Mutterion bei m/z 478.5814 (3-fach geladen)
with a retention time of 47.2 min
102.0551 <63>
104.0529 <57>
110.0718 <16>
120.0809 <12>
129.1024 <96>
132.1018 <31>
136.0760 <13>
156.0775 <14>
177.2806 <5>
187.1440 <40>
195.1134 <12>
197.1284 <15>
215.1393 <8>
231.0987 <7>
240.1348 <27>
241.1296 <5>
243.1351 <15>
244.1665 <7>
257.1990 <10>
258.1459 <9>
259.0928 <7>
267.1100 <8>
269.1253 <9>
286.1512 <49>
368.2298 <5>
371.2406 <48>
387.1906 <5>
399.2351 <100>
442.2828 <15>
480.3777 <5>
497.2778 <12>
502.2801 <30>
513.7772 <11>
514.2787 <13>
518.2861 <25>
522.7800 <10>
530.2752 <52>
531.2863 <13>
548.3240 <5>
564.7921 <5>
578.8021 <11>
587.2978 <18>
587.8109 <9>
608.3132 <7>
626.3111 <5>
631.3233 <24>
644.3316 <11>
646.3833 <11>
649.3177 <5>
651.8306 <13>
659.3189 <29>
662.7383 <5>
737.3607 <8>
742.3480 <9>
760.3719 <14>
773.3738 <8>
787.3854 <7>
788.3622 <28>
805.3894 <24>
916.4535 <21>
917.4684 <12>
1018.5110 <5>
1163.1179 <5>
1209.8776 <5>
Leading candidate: RELMEEKKEEI
How sure: high
Modified residues: none
Formula: C60H104N16O22S
Calculated mass: 1432.7232 Da
Precursor error: -0.6 ppm
Intensity explained: 61%
Neutral mass: 1432.722 Da
Labelled peaks:
E immonium	102.0551
M immonium	104.0529
y1	132.1018
int. EE-28	231.0987
int. EK-18	240.1348
y2-18	243.1351
int. KK	257.1990
int. EK	258.1459
int. EE	259.0928
b2-17	269.1253
b2	286.1512
a3	371.2406
int. EEK	387.1906
b3	399.2351
a4	502.2801
b8-18^2	513.7772
b8-18^2 M+1	514.2787
y4	518.2861
b8^2	522.7800
b4	530.2752
b9^2	587.2978
a5	631.3233
y5	646.3833
b5	659.3189
a6	760.3719
b6	788.3622
b7	916.4535

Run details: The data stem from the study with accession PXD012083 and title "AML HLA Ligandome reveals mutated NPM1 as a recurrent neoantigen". The sample was taken from Homo sapiens. Conditions of this sample: material: peripheral blood mononuclear cells; clinical group: acute myeloid leukemia; extract: HLA-bound peptides (immunoprecipitation). Protease: none. How were the ions fragmented? By HCD.